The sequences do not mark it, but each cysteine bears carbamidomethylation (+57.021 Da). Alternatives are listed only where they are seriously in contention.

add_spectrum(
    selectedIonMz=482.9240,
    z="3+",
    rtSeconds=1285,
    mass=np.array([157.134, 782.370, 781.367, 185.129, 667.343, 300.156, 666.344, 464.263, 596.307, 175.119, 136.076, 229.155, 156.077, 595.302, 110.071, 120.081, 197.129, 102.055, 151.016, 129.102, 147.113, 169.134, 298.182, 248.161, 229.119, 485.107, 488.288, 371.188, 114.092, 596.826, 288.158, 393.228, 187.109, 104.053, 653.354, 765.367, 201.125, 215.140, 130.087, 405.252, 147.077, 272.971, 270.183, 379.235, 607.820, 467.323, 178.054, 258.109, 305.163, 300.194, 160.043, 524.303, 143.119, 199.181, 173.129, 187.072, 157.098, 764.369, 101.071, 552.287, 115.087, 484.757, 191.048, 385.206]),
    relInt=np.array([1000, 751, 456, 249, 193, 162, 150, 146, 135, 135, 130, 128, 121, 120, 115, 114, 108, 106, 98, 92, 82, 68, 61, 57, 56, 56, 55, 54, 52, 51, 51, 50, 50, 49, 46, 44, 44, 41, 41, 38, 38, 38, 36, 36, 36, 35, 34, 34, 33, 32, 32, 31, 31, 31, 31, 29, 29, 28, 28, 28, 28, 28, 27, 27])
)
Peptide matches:
1) KYLM[+15.9949]IEEYLTK [fairly high]
Molecular formula: C67H107N13O20S
Protein match: BAG family molecular chaperone regulator 3 (BAG3, O95817)
Residues: 450-460
Taxon: Homo sapiens
Peaks accounted for: 102.055 -> immonium E | 104.053 -> immonium M | 129.102 -> y1-18 | 130.087 -> y1-17 | 136.076 -> immonium Y | 147.113 -> y1 | 248.161 -> y2 | 405.252 -> b3 | 488.288 -> b4-64 | 552.287 -> b4 | 653.354 -> y5 | 765.367 -> y6-17

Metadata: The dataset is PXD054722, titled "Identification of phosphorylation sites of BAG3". The sample was obtained from Homo sapiens. The study asks which BAG3 residues are phosphorylated by CaMKII, a kinase activated during proteasome inhibition. FLAG-tagged BAG3 was co-expressed in HEK293 cells with an empty Myc vector or with CaMKIIβ or CaMKIIδ (D-S) Myc constructs. BAG3 was then immunopurified and its phosphosites were mapped by LC-MS/MS. Anti-FLAG immunoprecipitation of BAG3-FLAG, SDS-PAGE, band excision, in-gel trypsin digestion; EASY-nLC 1000 nanoLC, homemade C18 column, Q Exactive Plus DDA (top 20), phospho-S/T/Y search in Proteome Discoverer 2.4. Conditions of this sample: strain: HEK293; material: cells; genotype: BAG3-FLAG + empty Myc vector; extract: anti-FLAG immunoprecipitate, BAG3 gel band, trypsin digest. Proteins were digested with trypsin. Fragmentation type: HCD.